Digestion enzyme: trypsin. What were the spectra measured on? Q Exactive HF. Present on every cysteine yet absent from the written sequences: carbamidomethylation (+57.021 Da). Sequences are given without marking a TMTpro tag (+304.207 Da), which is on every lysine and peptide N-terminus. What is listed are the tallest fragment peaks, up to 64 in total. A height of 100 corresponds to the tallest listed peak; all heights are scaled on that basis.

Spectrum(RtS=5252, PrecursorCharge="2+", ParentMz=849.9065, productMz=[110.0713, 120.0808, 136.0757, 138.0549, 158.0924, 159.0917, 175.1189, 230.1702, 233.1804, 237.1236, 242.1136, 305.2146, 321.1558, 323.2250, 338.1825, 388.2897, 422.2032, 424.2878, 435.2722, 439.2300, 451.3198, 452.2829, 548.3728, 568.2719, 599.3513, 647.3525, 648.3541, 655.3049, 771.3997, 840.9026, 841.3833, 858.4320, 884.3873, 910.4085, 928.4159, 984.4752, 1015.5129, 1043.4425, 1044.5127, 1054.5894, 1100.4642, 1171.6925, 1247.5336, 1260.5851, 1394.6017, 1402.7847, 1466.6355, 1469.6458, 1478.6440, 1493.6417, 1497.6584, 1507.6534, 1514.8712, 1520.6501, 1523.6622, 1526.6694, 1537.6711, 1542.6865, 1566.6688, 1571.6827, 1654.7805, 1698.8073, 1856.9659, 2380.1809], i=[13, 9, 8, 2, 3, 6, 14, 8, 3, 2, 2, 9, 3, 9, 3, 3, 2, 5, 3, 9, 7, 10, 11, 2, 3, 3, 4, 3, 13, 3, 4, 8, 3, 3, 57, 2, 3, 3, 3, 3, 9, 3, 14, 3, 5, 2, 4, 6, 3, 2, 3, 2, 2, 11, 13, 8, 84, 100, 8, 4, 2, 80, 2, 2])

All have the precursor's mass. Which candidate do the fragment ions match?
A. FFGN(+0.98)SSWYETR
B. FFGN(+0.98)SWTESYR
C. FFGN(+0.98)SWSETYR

C, namely FFGN(+0.98)SWSETYR. Ion types: b and y; matched: 11 for A, 13 for B and 16 for C.

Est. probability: 0.99
Fragment assignments: 120.0808 (Imm-F), 136.0757 (Imm-Y), 158.0924 (y1-NH3), 159.0917 (Imm-W), 175.1189 (y1), 305.2146 (tag ion), 321.1558 (y2-NH3), 338.1825 (y2), 422.2032 (y3-NH3), 424.2878 (a1), 439.2300 (y3), 452.2829 (b1), 568.2719 (y4), 599.3513 (b2), 655.3049 (y5), 771.3997 (b4), 840.9026 (parent-H2O++), 841.3833 (y6), 858.4320 (b5), 910.4085 (y7-H2O), 928.4159 (y7), 1043.4425 (y8), 1044.5127 (b6), 1100.4642 (y9), 1247.5336 (y10), 1260.5851 (b8), 1698.8073 (parent)